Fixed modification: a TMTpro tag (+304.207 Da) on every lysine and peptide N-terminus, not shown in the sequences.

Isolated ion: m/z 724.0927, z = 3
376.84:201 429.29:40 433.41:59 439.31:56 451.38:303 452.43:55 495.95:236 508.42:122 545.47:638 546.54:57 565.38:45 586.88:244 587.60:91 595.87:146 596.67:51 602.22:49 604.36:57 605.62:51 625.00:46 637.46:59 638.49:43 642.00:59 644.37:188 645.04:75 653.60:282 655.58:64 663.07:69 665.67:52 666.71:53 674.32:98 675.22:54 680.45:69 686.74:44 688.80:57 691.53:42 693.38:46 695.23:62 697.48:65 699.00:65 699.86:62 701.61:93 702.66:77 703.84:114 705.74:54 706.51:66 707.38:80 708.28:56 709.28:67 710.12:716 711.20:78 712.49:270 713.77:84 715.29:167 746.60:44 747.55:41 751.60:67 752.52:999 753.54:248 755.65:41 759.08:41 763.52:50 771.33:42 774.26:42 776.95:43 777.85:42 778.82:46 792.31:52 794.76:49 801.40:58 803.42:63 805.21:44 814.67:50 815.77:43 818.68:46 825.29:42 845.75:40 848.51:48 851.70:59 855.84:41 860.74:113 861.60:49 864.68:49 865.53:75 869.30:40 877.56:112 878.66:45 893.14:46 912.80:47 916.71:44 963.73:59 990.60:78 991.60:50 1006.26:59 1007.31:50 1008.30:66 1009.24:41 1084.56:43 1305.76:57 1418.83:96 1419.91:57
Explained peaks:
| m/z | ion |
|---|---|
| 752.52 | y4 |
| 710.12 | b11++ |
| 545.47 | b8++ |
| 451.38 | y1 |
| 653.60 | b10++ |
| 753.54 | y4 isotope |
| 586.88 | b9-H2O++ |
| 495.95 | b7++ |
| 376.84 | y4++ |
| 644.37 | b10-H2O++ |
| 595.87 | b9++ |
| 508.42 | y2 |
| 703.84 | y10++ |
| 860.74 | b14++ |
| 877.56 | b6 |
| 1418.83 | b11 |
| 990.60 | b7 |
| 865.53 | y5 |
| 637.46 | y3-H2O |
| 1305.76 | b10 |
| 1419.91 | b11 isotope |
| 452.43 | y1 isotope |
| 991.60 | b7 isotope |
| 878.66 | b6 isotope |
Best hit: TGSVDIIVTDLPFGK
P(correct): 99%
Chemical formula: C87[13C]14H166N18[15N]4O29; Explained intensity: 54%; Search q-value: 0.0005; Neutral mass: 2169.256 Da

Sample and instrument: Sample species: Homo sapiens. Sample conditions: strain: HEK293T; material: cultured cells; extract: AHA-labelled newly synthesized proteins, streptavidin enrichment. Protein cleavage by trypsin. For these measurements the instrument was Orbitrap Fusion Lumos and fragmentation was done by CID. Expect fragment mass errors of up to 0.5 m/z.